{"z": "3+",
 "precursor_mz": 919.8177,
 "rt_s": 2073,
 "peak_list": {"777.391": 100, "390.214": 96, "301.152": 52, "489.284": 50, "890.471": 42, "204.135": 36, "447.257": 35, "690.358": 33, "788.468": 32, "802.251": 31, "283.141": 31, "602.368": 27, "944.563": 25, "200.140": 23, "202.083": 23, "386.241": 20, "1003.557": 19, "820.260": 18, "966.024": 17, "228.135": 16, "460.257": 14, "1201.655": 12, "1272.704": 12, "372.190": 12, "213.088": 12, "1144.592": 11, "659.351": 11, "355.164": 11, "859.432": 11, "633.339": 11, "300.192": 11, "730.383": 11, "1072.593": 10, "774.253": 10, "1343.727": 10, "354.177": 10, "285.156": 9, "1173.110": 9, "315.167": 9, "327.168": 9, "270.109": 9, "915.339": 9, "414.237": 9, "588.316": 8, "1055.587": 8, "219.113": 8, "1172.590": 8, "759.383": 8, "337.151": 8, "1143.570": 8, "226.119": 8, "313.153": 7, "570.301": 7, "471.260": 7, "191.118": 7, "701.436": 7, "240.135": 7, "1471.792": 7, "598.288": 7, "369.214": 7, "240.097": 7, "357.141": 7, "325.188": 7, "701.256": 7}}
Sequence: VSNLGSGPDPSFKQAAEQGVSVIVWGK
ID confidence: 99%
Competing matches: n/a
Modifications: none
Backbone bonds with an ion: 15 of 26
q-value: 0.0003
Protein match: Protein TolB (tolB, A0A0K2GGW8)
Location: 86-112
Organism: Nitrospira moscoviensis
Peak labels: y2 = 204.135; y3 = 390.214; y4 = 489.284; y5 = 602.368; y6 = 701.436; y7 = 788.468; y9 = 944.563; y11 = 1201.655; y12 = 1272.704; y13 = 1343.727; y14 = 1471.792; y18²⁺ = 966.024; y23²⁺ = 1172.590; b3 = 301.152; b4 = 414.237; b5 = 471.260; y10-NH3 = 1055.587; b3-H2O = 283.141; b7-NH3 = 598.288; a4 = 386.241; internal-NL-CO = 200.140; internal-SN = 202.083; internal-PD = 213.088; internal-NL = 228.135; internal-GPD = 270.109; internal-NLG = 285.156; internal-SVI = 300.192; internal-SNL = 315.167; internal-SGPD = 357.141; internal-SNLG = 372.190; internal-PSFK = 460.257; internal-PSFKQ = 588.316; internal-PSFKQA = 659.351

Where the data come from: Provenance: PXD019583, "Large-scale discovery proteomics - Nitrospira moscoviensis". The sample analysed here came from Nitrospira moscoviensis. The sample: strain: M-1; genome: NZ_CP011801.1; material: cells; medium: NOB mineral salts medium with nitrite; setting: membrane bioreactor, steady state; extract: membrane protein fraction (DDM solubilised). Digestion protease: trypsin. Instrument | Q Exactive.